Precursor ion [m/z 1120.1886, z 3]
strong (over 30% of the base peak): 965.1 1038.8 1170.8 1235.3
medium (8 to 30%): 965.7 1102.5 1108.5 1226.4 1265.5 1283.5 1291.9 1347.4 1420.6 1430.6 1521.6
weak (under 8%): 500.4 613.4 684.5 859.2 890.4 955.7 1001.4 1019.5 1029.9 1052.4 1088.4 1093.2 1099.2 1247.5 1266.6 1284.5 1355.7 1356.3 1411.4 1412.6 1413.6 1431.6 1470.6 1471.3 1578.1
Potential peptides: {"GM[Oxidation]LTTEQLETYFPDLSDEAMDSALALTHSR": "99%"}
Modifications: oxidation on M2; Elemental formula: C143H224N36O53S2; Precursor mass error: +1.8 ppm; Backbone bonds with an ion: 15 of 29; Neutral mass: 3357.544 Da
Fragment annotation:
  500.4 y4
  613.4 y5
  684.5 y6
  859.2 y16++
  890.4 b8
  955.7 y9
  965.1 y18++
  1001.4 b9-H2O
  1019.5 b9
  1038.8 y19++
  1102.5 b10-H2O
  1170.8 y21++
  1226.4 y22-H2O++
  1235.3 y22++
  1265.5 b11-H2O
  1283.5 b11
  1284.5 b11 iso1
  1291.9 y23++
  1355.7 y24++
  1412.6 b12-H2O
  1420.6 y25++
  1430.6 b12 or b26++
  1470.6 y26++
  1521.6 y27++
  1578.1 y28++

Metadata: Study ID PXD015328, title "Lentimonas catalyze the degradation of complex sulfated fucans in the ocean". Recorded for this sample: organism: Lentimonas sp; material: cells; extract: soluble proteins, in-gel tryptic digest. Protease used: trypsin. Recorded with CID fragmentation (instrument: LTQ Orbitrap). Fragments were measured at unit resolution, so match them within 0.5 m/z.